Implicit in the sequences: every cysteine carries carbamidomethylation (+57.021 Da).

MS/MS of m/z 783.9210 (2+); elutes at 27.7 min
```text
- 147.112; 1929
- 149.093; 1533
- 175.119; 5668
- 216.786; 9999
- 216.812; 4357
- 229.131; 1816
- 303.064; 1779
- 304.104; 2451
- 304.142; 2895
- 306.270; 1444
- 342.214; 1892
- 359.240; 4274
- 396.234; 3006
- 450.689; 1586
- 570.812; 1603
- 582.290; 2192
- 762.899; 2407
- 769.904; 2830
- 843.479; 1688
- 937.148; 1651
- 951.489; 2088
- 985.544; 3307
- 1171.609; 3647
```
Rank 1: AAPRGEAAGAVQELAR
Confidence: good, 90%
Theoretical neutral mass: 1565.8274 Da
Precursor error: +0.0 ppm
Backbone bonds with an ion: 6 of 15
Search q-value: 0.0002
From protein: Proprotein convertase subtilisin/kexin type 1 inhibitor (PCSK1N, F6Q794)
Position in protein: 106-121
Protein's organism: Bos taurus
Stretches of unproven order: A1-R4, G5-E6, G9-V11, Q12-E13, L14-A15
Fragment annotation:
```text
- 147.112; 1929 [?]
- 149.093; 1533 [?]
- 175.119; 5668 [y1]
- 216.786; 9999 [?]
- 216.812; 4357 [?]
- 229.131; 1816 [y2-NH3]
- 303.064; 1779 [?]
- 304.104; 2451 [?]
- 304.142; 2895 [?]
- 306.270; 1444 [?]
- 342.214; 1892 [y3-NH3]
- 359.240; 4274 [y3]
- 396.234; 3006 [b4]
- 450.689; 1586 [?]
- 570.812; 1603 [?]
- 582.290; 2192 [b6]
- 762.899; 2407 [?]
- 769.904; 2830 [?]
- 843.479; 1688 [y8]
- 937.148; 1651 [?]
- 951.489; 2088 [b11]
- 985.544; 3307 [y10]
- 1171.609; 3647 [y12]
```

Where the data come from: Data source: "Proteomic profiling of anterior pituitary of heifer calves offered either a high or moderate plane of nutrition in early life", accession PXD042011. The sample comes from Bos taurus. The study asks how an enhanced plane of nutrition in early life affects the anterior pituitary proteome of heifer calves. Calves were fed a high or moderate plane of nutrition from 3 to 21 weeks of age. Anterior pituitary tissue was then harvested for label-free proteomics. Peptides were generated by digestion with trypsin. Setup: Q Exactive HF, HCD.